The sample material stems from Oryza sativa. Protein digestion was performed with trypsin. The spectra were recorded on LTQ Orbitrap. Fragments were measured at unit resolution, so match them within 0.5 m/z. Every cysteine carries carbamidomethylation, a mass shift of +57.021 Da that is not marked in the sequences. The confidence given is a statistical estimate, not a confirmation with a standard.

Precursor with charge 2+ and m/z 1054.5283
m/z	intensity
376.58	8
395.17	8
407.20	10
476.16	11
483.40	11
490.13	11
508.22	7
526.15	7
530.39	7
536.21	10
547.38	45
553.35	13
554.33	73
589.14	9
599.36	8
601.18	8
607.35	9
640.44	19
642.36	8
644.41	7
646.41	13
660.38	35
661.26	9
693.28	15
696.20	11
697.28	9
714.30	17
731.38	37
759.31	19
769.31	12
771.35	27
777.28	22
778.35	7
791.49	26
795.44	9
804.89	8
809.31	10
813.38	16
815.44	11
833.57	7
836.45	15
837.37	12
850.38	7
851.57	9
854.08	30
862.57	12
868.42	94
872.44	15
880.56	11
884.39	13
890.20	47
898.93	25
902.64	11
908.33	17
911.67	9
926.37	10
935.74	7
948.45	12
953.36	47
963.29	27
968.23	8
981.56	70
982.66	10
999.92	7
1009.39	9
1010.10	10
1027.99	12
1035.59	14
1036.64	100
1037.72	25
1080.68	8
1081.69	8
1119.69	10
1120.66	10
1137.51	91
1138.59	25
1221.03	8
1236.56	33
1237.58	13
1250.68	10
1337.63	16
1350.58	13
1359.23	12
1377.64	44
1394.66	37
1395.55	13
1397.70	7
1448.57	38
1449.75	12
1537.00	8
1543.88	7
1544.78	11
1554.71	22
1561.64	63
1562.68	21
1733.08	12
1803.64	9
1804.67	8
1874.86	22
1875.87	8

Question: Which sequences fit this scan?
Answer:
  [-17.0265]-QTVGNACGTVGVIHAIGNAASK	very strong, 99%

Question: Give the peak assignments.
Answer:
* 483.40 = b5
* 490.13 = y5
* 526.15 = a6
* 530.39 = y6-NH3
* 536.21 = b6-H2O
* 547.38 = y6
* 554.33 = b6
* 642.36 = y7-H2O
* 660.38 = y7
* 661.26 = y7 13C
* 696.20 = b7-H2O
* 714.30 = b7
* 731.38 = y8
* 771.35 = b8
* 813.38 = y17(2+)
* 850.38 = y9-H2O
* 868.42 = y9
* 872.44 = b9
* 898.93 = y19(2+)
* 902.64 = b19(2+)
* 948.45 = y20(2+)
* 953.36 = b10-H2O
* 981.56 = y10
* 982.66 = y10 13C
* 1080.68 = y11
* 1119.69 = y12-H2O
* 1137.51 = y12
* 1138.59 = y12 13C
* 1236.56 = y13
* 1237.58 = y13 13C
* 1337.63 = y14
* 1377.64 = b14
* 1394.66 = y15
* 1395.55 = y15 13C
* 1448.57 = b15
* 1449.75 = b15 13C
* 1543.88 = b16-H2O
* 1544.78 = b16-NH3
* 1554.71 = y16
* 1561.64 = b16
* 1562.68 = b16 13C
* 1874.86 = b20
* 1875.87 = b20 13C

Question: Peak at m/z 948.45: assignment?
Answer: m/z: 948.45 | Ion: y20(2+) | Description: the last 20 residues (VGNACGTVGVIHAIGNAASK), charge 2+